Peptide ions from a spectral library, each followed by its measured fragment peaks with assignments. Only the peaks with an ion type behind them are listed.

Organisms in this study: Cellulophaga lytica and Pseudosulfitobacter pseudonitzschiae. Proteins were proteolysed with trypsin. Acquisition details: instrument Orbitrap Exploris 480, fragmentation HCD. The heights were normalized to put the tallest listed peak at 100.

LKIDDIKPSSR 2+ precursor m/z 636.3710
m/z:175.119 | RelativeIntensity:5 | id:y1,
m/z:242.186 | RelativeIntensity:37 | id:b2,
m/z:337.260 | RelativeIntensity:7 | id:b3-H2O,
m/z:344.146 | RelativeIntensity:8 | id:int IDD,
m/z:355.271 | RelativeIntensity:18 | id:b3,
m/z:357.213 | RelativeIntensity:3 | id:int KID,
m/z:401.727 | RelativeIntensity:5 | id:y7++,
m/z:446.236 | RelativeIntensity:56 | id:y4,
m/z:457.228 | RelativeIntensity:4 | id:int IDDI,
m/z:459.239 | RelativeIntensity:13 | id:y8++,
m/z:470.299 | RelativeIntensity:11 | id:b4,
m/z:472.238 | RelativeIntensity:3 | id:int KIDD,
m/z:515.780 | RelativeIntensity:70 | id:y9++,
m/z:571.313 | RelativeIntensity:4 | id:y10-NH3++,
m/z:574.331 | RelativeIntensity:35 | id:y5,
m/z:579.828 | RelativeIntensity:62 | id:y10++,
m/z:585.323 | RelativeIntensity:20 | id:b5,
m/z:627.367 | RelativeIntensity:13 | id:precursor-H2O++,
m/z:687.416 | RelativeIntensity:35 | id:y6,
m/z:698.410 | RelativeIntensity:13 | id:b6,
m/z:802.444 | RelativeIntensity:36 | id:y7,
m/z:826.505 | RelativeIntensity:11 | id:b7,
m/z:899.465 | RelativeIntensity:4 | id:y8-H2O,
m/z:917.470 | RelativeIntensity:81 | id:y8,
m/z:1012.541 | RelativeIntensity:3 | id:y9-H2O,
m/z:1030.554 | RelativeIntensity:100 | id:y9
Chance of being right: 99%

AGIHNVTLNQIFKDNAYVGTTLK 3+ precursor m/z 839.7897
m/z:110.071 | RelativeIntensity:69 | id:imm. H,
m/z:129.102 | RelativeIntensity:64 | id:y1-H2O,
m/z:147.113 | RelativeIntensity:34 | id:y1,
m/z:260.197 | RelativeIntensity:23 | id:y2,
m/z:276.170 | RelativeIntensity:21 | id:int FK,
m/z:351.217 | RelativeIntensity:34 | id:a4,
m/z:361.245 | RelativeIntensity:22 | id:y3,
m/z:379.209 | RelativeIntensity:59 | id:b4,
m/z:460.751 | RelativeIntensity:23 | id:b9++,
m/z:493.251 | RelativeIntensity:45 | id:b5,
m/z:519.314 | RelativeIntensity:54 | id:y5,
m/z:524.781 | RelativeIntensity:57 | id:b10++,
m/z:592.322 | RelativeIntensity:49 | id:b6,
m/z:605.327 | RelativeIntensity:25 | id:y11++,
m/z:618.384 | RelativeIntensity:33 | id:y6,
m/z:678.861 | RelativeIntensity:35 | id:y12++,
m/z:693.368 | RelativeIntensity:29 | id:b7,
m/z:759.408 | RelativeIntensity:100 | id:y20+++,
m/z:781.445 | RelativeIntensity:35 | id:y7,
m/z:806.454 | RelativeIntensity:32 | id:b8,
m/z:833.784 | RelativeIntensity:24 | id:precursor-H2O+++,
m/z:834.118 | RelativeIntensity:66 | id:precursor-NH3+++,
m/z:852.479 | RelativeIntensity:22 | id:y8,
m/z:868.962 | RelativeIntensity:23 | id:b16++,
m/z:920.496 | RelativeIntensity:44 | id:b9,
m/z:950.493 | RelativeIntensity:22 | id:b17++,
m/z:963.523 | RelativeIntensity:48 | id:y17++,
m/z:966.527 | RelativeIntensity:32 | id:y9,
m/z:1013.060 | RelativeIntensity:38 | id:y18++,
m/z:1048.554 | RelativeIntensity:71 | id:b10,
m/z:1070.083 | RelativeIntensity:85 | id:y19++,
m/z:1081.553 | RelativeIntensity:91 | id:y10,
m/z:1138.609 | RelativeIntensity:26 | id:y20++,
m/z:1161.636 | RelativeIntensity:42 | id:b11,
m/z:1209.648 | RelativeIntensity:47 | id:y11,
m/z:1308.705 | RelativeIntensity:23 | id:b12,
m/z:1356.720 | RelativeIntensity:73 | id:y12
Chance of being right: 99%

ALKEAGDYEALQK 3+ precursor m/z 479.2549
m/z:101.071 | RelativeIntensity:26 | id:imm. Q,
m/z:102.055 | RelativeIntensity:21 | id:imm. E,
m/z:129.102 | RelativeIntensity:46 | id:y1-H2O,
m/z:136.076 | RelativeIntensity:100 | id:imm. Y,
m/z:147.113 | RelativeIntensity:18 | id:y1,
m/z:157.134 | RelativeIntensity:38 | id:a2,
m/z:185.129 | RelativeIntensity:11 | id:b2,
m/z:257.162 | RelativeIntensity:18 | id:y2-H2O,
m/z:258.144 | RelativeIntensity:26 | id:y2-NH3,
m/z:275.172 | RelativeIntensity:17 | id:y2,
m/z:388.256 | RelativeIntensity:20 | id:y3,
m/z:459.293 | RelativeIntensity:58 | id:y4,
m/z:570.327 | RelativeIntensity:26 | id:b6,
m/z:588.336 | RelativeIntensity:43 | id:y5,
m/z:626.313 | RelativeIntensity:15 | id:y11++,
m/z:685.353 | RelativeIntensity:47 | id:b7,
m/z:751.400 | RelativeIntensity:16 | id:y6,
m/z:848.414 | RelativeIntensity:12 | id:b8
Chance of being right: 99%